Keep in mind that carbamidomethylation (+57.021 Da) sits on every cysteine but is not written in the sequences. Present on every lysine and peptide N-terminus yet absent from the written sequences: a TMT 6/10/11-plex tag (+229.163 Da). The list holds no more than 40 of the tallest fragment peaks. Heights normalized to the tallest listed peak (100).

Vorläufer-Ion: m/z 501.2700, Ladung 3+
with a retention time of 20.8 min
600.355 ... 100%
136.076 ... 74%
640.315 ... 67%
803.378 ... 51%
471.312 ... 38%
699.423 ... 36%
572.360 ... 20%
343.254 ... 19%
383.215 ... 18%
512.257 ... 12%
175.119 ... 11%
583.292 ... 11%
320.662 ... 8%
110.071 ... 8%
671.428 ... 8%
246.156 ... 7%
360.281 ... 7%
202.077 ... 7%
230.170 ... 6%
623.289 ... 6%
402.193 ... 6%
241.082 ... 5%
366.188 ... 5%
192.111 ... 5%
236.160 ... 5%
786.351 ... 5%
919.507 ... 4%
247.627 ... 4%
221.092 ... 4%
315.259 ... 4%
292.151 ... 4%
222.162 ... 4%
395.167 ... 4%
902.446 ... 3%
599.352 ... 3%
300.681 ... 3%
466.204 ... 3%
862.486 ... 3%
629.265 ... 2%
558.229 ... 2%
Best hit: IQEVYGAEHAR
Reliability: confident, 99%
PTMs: only the fixed ones | Molecular formula: C63[13C]4H105N18[15N]O20 | Calculated monoisotopic mass: 1500.7888 Da | Intensity explained: 93%
What each peak is: {"175.119": "y1", "246.156": "y2", "383.215": "y3", "192.111": "y3(2+)", "512.257": "y4", "583.292": "y5", "292.151": "y5(2+)", "640.315": "y6", "320.662": "y6(2+)", "803.378": "y7", "402.193": "y7(2+)", "902.446": "y8", "343.254": "b1", "471.312": "b2", "600.355": "b3", "699.423": "b4", "862.486": "b5", "919.507": "b6", "366.188": "y3-NH3", "247.627": "y4-H2O(2+)", "623.289": "y6-NH3", "786.351": "y7-NH3", "315.259": "a1", "572.360": "a3", "671.428": "a4", "221.092": "int. YG", "395.167": "int. GAEH", "110.071": "Imm-H", "136.076": "Imm-Y", "230.170": "cleaved tag"}

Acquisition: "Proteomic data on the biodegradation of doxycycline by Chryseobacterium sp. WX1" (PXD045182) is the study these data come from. Biological source: Chryseobacterium sp. P567. Recorded for this sample: strain: WX1; material: cells; time: 24 h; medium: doxycycline degradation medium. Proteolytic enzyme: trypsin. The peptide ions were fragmented by HCD; the mass spectrometer was Orbitrap Exploris 480.